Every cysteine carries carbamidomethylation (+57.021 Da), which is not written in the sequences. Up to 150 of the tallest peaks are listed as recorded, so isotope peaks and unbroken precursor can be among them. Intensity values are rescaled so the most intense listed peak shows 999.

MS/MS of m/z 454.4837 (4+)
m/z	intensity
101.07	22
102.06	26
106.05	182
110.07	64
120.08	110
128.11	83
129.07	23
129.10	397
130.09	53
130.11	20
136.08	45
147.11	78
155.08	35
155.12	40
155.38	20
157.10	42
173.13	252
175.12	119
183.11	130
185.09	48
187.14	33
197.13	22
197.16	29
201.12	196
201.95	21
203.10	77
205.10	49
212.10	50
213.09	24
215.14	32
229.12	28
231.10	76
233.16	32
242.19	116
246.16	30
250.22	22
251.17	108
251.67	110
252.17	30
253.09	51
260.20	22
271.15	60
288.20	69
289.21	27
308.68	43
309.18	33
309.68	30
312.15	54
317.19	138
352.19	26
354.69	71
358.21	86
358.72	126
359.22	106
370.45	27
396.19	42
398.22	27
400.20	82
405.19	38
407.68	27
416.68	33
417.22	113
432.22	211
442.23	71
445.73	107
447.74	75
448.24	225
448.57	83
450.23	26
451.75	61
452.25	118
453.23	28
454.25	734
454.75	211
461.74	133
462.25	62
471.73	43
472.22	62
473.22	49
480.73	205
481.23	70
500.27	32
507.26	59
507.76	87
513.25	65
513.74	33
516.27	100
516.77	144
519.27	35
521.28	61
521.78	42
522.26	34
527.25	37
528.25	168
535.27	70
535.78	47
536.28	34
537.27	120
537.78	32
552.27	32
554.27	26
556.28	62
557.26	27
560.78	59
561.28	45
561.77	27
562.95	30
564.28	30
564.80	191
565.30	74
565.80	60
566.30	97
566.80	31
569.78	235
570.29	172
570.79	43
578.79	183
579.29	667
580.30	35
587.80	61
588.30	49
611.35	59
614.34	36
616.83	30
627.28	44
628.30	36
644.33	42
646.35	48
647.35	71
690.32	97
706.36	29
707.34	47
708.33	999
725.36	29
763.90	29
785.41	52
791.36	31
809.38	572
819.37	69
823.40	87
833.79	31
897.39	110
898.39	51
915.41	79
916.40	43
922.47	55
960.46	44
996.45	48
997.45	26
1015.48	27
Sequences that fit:
#1 RNEQLTLHDERFEK: firm
Mods: none
Formula: C77H123N25O26
Mass error: -0.8 ppm
Matched intensity: 22%
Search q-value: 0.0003
Source protein: Protein LTV1 homolog (LTV1, Q96GA3)
Location: 252-265
Ions assigned: y1 +K = 147.11, y5++ = 354.69, y6 +D = 823.40, y7 +H = 960.46, y7++ = 480.73, y8++ +L = 537.27, y9++ +T = 587.80, b2 +RN = 271.15, b3 +E = 400.20, b4 +Q = 528.25, y1-H2O = 129.10, y1-NH3 = 130.09, y7-H2O++ = 471.73, y7-NH3++ = 472.22, y9-H2O++ = 578.79, y9-NH3++ = 579.29, b6-NH3 = 725.36, parent-NH3++++ = 450.23, Q immonium = 101.07, E immonium = 102.06, H immonium = 110.07, F immonium = 120.08, y1-H2O 13C = 130.11, y7++ 13C = 481.23, y8++ 13C = 537.78, y9++ 13C = 588.30

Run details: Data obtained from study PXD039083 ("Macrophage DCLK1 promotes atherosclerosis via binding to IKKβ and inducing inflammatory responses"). Sample: Homo sapiens. Conditions of this sample: strain: HEK293T; material: cell lysate immunoprecipitate; genotype: Flag-DCLK1 overexpression; extract: co-immunoprecipitation. The proteins had been digested by trypsin. Instrument = Q Exactive Plus; fragmentation = HCD.